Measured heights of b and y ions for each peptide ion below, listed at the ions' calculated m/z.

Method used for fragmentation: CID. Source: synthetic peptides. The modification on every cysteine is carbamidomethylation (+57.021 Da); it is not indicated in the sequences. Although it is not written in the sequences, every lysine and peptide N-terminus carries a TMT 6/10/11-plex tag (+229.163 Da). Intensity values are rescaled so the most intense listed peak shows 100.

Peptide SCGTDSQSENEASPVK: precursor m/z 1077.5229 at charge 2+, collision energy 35
376.276,22 y(1)
475.344,4 y(2)
477.233,2 b(2)
534.254,1 b(3)
572.397,36 y(3)
635.302,4 b(4)
659.429,21 y(4)
702.862,1 y(11)^2
730.466,18 y(5)
750.329,100 b(5)
837.361,3 b(6)
859.509,8 y(6)
965.420,11 b(7)
973.552,11 y(7)
1052.452,7 b(8)
1102.594,1 y(8)
1181.494,14 b(9)
1189.626,11 y(9)
1295.537,5 b(10)
1317.685,3 y(10)
1404.717,63 y(11)
1424.580,11 b(11)
1495.617,17 b(12)
1519.744,3 y(12)
1582.649,20 b(13)
1677.813,3 y(14)
1778.770,11 b(15)

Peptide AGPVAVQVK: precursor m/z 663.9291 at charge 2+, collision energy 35
301.207,57 b(1)
358.229,48 b(2)
376.276,100 y(1)
455.282,7 b(3)
475.344,72 y(2)
485.318,4 y(7)^2
513.829,7 y(8)^2
554.350,65 b(4)
603.403,100 y(3)
625.387,87 b(5)

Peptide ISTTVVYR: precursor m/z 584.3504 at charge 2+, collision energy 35
175.119,14 y(1)
338.182,7 y(2)
343.254,28 b(1)
430.286,8 b(2)
437.251,5 y(3)
531.334,8 b(3)
536.319,6 y(4)
632.382,27 b(4)
637.367,9 y(5)
731.450,68 b(5)
738.414,12 y(6)
825.446,94 y(7)
830.518,100 b(6)
993.582,35 b(7)

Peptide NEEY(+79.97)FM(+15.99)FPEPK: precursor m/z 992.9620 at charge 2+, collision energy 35
344.213,5 b(1)
376.276,7 y(1)
473.256,100 b(2)
602.298,14 b(3)
699.424,69 y(4)
845.328,14 b(4)
846.492,24 y(5)
1139.432,15 b(6)
1140.596,12 y(7)
1286.500,38 b(7)
1383.553,6 b(8)
1512.596,48 b(9)
1609.648,1 b(10)